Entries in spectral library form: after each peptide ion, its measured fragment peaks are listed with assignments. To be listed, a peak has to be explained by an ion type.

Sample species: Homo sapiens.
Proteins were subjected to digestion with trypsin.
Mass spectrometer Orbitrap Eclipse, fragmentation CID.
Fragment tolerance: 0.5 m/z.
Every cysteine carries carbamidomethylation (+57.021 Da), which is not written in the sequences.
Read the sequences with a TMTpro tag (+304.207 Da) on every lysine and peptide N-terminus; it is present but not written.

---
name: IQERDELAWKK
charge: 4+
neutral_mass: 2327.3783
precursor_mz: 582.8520
mz: [451.5, 473.9, 535.4, 538.4, 571.1, 627.5, 675.5, 692.1, 723.6, 749.6]
rel_int: [5, 8, 7, 12, 7, 9, 9, 7, 100, 5]
ion: ["y1", "b5(2+)", "y3(2+)", "b6(2+)", "y4(2+)", "y5(2+)", "b3", "y6(2+)", "b9(2+)", "y7(2+)"]
Match confidence: very high, 99%